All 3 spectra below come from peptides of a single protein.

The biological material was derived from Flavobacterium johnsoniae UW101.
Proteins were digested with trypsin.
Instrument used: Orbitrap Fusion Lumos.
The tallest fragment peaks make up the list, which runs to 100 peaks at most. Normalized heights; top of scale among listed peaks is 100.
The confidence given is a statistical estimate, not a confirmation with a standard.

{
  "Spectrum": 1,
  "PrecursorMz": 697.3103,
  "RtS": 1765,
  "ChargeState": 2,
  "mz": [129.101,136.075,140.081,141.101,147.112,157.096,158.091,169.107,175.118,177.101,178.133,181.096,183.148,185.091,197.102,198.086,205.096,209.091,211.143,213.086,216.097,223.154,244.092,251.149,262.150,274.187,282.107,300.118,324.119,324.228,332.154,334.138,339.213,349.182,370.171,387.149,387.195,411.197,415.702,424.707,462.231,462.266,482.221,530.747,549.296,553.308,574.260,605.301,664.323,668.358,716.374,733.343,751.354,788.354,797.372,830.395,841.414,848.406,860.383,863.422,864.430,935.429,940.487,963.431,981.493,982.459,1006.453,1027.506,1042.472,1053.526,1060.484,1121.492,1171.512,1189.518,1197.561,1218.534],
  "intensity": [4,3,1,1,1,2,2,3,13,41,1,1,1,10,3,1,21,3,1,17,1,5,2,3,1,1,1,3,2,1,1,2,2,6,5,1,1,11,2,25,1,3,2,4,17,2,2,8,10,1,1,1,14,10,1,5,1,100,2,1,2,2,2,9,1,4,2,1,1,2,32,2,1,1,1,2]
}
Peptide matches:
  GFEPDPSDSLSSR, probability 99%
What each peak is: 175.118 y1 +R, 262.150 y2 +S, 349.182 y3 +S, 462.266 y4 +L, 549.296 y5 +S, 664.323 y6 +D, 751.354 y7 +S, 848.406 y8 +P, 424.707 y8^2, 963.431 y9 +D, 482.221 y9^2, 1060.484 y10 +P, 530.747 y10^2, 1189.518 y11 +E, 205.096 b2 +GF, 334.138 b3 +E, 158.091 y1-NH3, 332.154 y3-NH3, 733.343 y7-H2O, 830.395 y8-H2O, 415.702 y8-H2O^2, 1042.472 y10-H2O, 1171.512 y11-H2O, 177.101 a2, 157.096 PS-CO internal, 185.091 PS internal, 213.086 PD internal, 282.107 DPS-H2O internal, 300.118 DPS internal, 387.149 PSDS internal

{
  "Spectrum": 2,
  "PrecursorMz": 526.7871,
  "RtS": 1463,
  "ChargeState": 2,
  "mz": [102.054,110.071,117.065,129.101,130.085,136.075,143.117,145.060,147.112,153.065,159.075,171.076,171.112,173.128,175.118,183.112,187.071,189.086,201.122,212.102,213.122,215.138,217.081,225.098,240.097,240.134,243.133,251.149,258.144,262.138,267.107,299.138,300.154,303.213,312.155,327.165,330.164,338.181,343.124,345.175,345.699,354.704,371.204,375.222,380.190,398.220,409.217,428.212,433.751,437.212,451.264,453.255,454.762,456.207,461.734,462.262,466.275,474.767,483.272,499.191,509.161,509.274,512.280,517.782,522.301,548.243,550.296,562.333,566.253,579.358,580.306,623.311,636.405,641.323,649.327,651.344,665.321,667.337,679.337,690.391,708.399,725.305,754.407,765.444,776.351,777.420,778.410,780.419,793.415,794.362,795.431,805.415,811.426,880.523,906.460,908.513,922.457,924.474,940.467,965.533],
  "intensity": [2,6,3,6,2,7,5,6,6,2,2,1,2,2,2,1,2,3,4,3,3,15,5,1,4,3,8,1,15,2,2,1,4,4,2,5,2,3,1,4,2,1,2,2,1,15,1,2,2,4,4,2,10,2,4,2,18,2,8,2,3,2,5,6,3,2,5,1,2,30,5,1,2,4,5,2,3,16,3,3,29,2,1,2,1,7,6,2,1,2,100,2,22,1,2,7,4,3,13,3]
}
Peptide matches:
  SGLSELYRK, probability 99%
What each peak is: 147.112 y1 +K, 303.213 y2 +R, 466.275 y3 +Y, 579.358 y4 +L, 708.399 y5 +E, 354.704 y5^2, 795.431 y6 +S, 398.220 y6^2, 908.513 y7 +L, 454.762 y7^2, 965.533 y8 +G, 483.272 y8^2, 145.060 b2 +SG, 258.144 b3 +L, 345.175 b4 +S, 906.460 b8, 129.101 y1-H2O, 130.085 y1-NH3, 562.333 y4-NH3, 690.391 y5-H2O, 345.699 y5-H2O^2, 777.420 y6-H2O, 778.410 y6-NH3, 240.134 b3-H2O, 327.165 b4-H2O, 456.207 b5-H2O, 117.065 a2, 517.782 precursor-H2O^2, 143.117 GL-CO internal, 171.112 GL internal, 173.128 LS-CO internal, 183.112 LS-H2O internal, 189.086 SE-CO internal, 201.122 LS internal, 217.081 SE internal, 312.155 LSE-H2O internal, 330.164 LSE internal, 102.054 E immonium, 136.075 Y immonium
Another precursor seems to contribute: IEGLEHIDK (2+), giving 243.133 b2, 262.138 y2, 300.154 b3, 375.222 y3, 512.280 y4, 641.323 y5, 679.337 b6, 754.407 y6, 811.426 y7, 940.467 y8

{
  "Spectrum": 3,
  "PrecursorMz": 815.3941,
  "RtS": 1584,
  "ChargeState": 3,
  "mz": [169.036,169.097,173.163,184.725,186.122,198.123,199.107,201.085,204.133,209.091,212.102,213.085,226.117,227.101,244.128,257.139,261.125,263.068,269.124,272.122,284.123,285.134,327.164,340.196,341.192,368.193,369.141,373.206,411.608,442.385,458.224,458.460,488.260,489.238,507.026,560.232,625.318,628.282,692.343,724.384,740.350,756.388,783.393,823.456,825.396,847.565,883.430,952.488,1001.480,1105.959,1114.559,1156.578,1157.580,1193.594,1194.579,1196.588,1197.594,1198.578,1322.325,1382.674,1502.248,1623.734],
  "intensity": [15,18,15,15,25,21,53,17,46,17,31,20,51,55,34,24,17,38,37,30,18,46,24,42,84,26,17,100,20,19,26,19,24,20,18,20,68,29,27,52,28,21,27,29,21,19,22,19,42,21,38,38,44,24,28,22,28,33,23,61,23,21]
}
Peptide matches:
  VDKDM[Oxidation]ITDKPEGFEVVHFHGK, probability 99%
What each peak is: 204.133 y2 +GK, 341.192 y3 +H, 488.260 y4 +F, 625.318 y5 +H, 724.384 y6 +V, 823.456 y7 +V, 952.488 y8 +E, 1156.578 y10 +GF, 1382.674 y12 +PE, 458.224 b4, 186.122 y2-H2O, 284.123 PEG internal, 560.232 PEGFE internal, 1157.580 y10 iso1

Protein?
DNA 3'-5' helicase (Fjoh_3773, A5FDD0).

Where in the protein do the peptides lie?
GFEPDPSDSLSSR (163-175), VDKDMITDKPEGFEVVHFHGK (307-327), SGLSELYRK (488-496).

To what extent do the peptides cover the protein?
43 of 787 residues, which is 5%.